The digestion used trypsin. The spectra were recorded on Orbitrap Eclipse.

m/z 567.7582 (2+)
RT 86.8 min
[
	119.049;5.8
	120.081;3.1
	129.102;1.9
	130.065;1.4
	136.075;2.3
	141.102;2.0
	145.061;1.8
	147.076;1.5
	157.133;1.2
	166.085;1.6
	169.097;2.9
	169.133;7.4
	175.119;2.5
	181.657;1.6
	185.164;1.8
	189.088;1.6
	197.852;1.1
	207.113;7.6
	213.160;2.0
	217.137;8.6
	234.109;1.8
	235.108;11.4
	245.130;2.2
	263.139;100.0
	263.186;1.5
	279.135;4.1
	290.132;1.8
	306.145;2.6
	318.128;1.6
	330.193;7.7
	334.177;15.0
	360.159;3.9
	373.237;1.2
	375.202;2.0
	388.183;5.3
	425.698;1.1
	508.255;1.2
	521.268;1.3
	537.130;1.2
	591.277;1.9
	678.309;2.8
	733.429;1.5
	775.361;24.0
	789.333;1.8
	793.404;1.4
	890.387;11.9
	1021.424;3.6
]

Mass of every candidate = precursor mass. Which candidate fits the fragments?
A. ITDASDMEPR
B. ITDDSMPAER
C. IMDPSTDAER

IMDPSTDAER (C).

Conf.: 99%
Fragment matches: 175.119 y1, 217.137 a2, 245.130 b2, 360.159 b3, 375.202 y3, 388.183 y7(2+), 591.277 y5, 678.309 y6, 775.361 y7, 890.387 y8, 1021.424 y9